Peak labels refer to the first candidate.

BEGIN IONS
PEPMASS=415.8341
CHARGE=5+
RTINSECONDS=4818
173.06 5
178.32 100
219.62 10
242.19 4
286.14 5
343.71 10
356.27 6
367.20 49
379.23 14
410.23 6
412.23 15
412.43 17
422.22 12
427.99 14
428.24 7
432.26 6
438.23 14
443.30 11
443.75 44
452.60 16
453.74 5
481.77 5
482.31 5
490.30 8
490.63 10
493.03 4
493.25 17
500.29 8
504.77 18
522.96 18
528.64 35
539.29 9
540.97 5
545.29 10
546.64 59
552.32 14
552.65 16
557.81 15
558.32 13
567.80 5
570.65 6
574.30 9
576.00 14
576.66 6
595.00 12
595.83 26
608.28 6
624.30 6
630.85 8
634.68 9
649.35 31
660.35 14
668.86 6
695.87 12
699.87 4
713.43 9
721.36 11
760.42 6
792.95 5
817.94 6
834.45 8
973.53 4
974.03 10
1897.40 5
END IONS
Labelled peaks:
mz,ion
546.64,b15^3+
367.20,y3
443.75,c8^2+
528.64,c14^3+
649.35,c18^3+
595.83,z11^2+
522.96,b14^3+
493.25,z5
412.43,precursor-NH3^5+
452.60,c12^3+
552.65,c15^3+ isotope
557.81,c10^2+
412.23,precursor-H2O^5+
438.23,y4
660.35,z12^2+
552.32,c15^3+
379.23,c7^2+
576.00,c16^3+
558.32,c5
695.87,z13^2+
422.22,z4
595.00,c17^3+
443.30,c4
721.36,z7
490.63,c13^3+ isotope
219.62,y4^2+
343.71,c6^2+
974.03,c18^2+ isotope
545.29,z15^3+
539.29,z10^2+
574.30,z16^3+
834.45,z8
500.29,c9^2+
490.30,c13^3+
608.28,z6
624.30,y6
356.27,c3
481.77,z9^2+
242.19,b2
973.53,c18^2+
Candidates, best first:
#1 LKPSDKAELDKLLDAAGYK (confident)
Modifications: none
Theoretical neutral mass: 2074.1310 Da
Error: +1.5 ppm
Share of listed intensity explained: 71%
Cleavages seen: 17 of 18
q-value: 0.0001
Precursor neutral mass: 2074.134 Da
Residues whose order the peaks leave open: L1-K2

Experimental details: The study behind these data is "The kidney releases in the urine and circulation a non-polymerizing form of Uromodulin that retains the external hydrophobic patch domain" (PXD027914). Sample details: organism: Homo sapiens; method: Orbitrap Fusion Lumos, trypsin digest, EThcD. Digestion protease: trypsin. Acquired with EThcD fragmentation.